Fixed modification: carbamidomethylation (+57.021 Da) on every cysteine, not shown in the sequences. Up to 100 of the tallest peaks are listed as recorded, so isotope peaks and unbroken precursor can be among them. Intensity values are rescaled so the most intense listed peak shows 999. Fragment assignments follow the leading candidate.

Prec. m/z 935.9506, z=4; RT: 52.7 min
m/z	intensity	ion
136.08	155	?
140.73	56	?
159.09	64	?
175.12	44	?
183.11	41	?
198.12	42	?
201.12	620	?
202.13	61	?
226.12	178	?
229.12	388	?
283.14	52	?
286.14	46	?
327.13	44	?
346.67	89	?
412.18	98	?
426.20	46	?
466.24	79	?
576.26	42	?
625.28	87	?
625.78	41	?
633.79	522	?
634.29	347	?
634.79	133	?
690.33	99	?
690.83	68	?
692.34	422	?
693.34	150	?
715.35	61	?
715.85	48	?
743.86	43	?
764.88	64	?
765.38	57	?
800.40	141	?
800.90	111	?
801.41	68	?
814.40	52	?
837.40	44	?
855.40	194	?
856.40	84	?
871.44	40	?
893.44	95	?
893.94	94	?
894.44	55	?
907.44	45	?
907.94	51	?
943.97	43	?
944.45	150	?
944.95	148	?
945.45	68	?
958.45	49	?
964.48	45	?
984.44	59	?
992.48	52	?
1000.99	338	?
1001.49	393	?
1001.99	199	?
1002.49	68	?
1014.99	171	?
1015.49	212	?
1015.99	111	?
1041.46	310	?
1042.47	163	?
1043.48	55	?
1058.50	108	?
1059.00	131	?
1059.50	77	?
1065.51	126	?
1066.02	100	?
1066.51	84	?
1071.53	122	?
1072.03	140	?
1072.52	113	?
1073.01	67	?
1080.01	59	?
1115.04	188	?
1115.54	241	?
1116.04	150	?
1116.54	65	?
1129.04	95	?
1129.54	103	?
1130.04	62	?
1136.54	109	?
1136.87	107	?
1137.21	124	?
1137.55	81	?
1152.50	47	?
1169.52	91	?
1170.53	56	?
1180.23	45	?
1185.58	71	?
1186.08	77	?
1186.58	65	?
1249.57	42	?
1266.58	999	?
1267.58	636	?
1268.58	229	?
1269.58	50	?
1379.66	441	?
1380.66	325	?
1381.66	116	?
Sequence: none found
Measured neutral mass: 3739.773 Da

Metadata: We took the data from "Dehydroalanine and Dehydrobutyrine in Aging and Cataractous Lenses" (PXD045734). Sample species: Homo sapiens. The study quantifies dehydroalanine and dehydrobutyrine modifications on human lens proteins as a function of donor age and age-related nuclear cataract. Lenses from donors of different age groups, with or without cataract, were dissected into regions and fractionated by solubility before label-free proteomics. Experimental condition: material: lens fiber cells; extract: urea-insoluble fraction; lens region: inner nucleus. The peptides come from proteins digested with trypsin. Fragment spectra were generated by HCD and measured on Q Exactive.